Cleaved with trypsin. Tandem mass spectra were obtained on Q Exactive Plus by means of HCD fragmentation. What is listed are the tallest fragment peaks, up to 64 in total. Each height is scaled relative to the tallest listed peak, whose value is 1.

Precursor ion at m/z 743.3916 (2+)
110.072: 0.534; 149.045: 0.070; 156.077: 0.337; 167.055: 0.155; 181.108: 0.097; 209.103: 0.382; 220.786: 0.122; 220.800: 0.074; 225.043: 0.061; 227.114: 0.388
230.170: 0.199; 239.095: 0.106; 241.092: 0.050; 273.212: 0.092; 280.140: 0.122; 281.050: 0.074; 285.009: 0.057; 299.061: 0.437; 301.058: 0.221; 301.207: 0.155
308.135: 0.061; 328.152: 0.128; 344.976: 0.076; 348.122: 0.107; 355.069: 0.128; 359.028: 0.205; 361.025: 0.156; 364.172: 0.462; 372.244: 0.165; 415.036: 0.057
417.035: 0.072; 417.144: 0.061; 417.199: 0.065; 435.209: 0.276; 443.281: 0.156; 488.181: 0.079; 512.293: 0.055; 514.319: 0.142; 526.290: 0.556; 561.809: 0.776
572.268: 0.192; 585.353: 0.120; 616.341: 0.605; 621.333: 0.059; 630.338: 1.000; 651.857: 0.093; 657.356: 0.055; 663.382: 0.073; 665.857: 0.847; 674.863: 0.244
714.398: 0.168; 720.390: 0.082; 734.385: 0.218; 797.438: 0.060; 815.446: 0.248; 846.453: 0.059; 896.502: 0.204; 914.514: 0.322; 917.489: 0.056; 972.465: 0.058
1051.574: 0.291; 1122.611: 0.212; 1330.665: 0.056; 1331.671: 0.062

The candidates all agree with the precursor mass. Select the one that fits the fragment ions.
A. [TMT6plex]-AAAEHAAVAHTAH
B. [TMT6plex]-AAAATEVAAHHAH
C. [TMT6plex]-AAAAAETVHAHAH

The answer is C. Tally of matched b and y ions: 7 for A, 14 for B and 20 for C.

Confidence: very high
Assignments:
110.07 imm. H
156.08 y1
209.10 y2-H2O
227.11 y2
230.17 intact tag
273.21 a1
280.14 int. AHA
301.21 b1
364.17 y3
372.24 b2
417.20 y4-H2O
435.21 y4
443.28 b3
514.32 b4
526.29 b9 2+
561.81 b10 2+
572.27 y5
585.35 b5
621.33 b11-H2O 2+
630.34 b11 2+
665.86 b12 2+
714.40 b6
734.39 prec-H2O 2+
797.44 b7-H2O
815.45 b7
896.50 b8-H2O
914.51 b8
972.47 y9
1051.57 b9
1122.61 b10